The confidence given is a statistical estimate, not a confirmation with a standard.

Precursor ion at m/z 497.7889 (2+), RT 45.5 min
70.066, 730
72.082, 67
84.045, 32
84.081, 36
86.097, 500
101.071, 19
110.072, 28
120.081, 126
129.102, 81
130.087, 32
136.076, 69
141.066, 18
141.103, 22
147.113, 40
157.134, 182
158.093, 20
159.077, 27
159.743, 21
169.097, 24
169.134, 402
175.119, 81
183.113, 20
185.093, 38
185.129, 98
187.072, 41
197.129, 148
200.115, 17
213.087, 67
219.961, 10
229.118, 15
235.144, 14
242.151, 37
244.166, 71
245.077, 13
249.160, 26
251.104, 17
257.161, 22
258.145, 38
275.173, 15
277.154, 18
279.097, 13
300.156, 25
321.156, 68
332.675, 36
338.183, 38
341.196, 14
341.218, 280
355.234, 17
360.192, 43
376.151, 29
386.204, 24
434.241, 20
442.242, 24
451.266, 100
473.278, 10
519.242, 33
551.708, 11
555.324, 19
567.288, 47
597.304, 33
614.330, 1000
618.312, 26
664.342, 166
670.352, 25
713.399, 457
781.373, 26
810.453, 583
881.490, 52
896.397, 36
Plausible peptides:
1. IAPVYLYR (firm, 99%)
Mods: none; Molecular formula: C49H75N11O11; Theoretical neutral mass: 993.5648 Da; Backbone bonds with an ion: 7 of 7; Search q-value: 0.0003; Precursor neutral mass: 993.563 Da; Residues the ladder does not order: none
Fragment ions:
- 614.33: y(4)
- 70.07: P immonium
- 810.45: y(6)
- 86.10: L/I immonium
- 713.40: y(5)
- 169.13: int. PV-CO
- 157.13: a(2)
- 197.13: int. PV
- 451.27: y(3)
- 185.13: b(2)
- 175.12: y(1)
- 136.08: Y immonium
- 321.16: y(2)-NH3
- 72.08: V immonium
- 881.49: y(7)
- 360.19: int. PVY
- 338.18: y(2)
- 597.30: y(4)-NH3
- 249.16: int. YL-CO
- 169.10: int. AP
- 141.10: int. AP-CO
- 434.24: y(3)-NH3
- 158.09: y(1)-NH3
- 277.15: int. YL
- 473.28: int. PVYL

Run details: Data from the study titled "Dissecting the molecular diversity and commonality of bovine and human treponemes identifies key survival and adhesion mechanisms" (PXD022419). Conditions of this sample: organism: Treponema phagedenis; material: cell pellet. The protease here was trypsin. These spectra were measured on Q Exactive.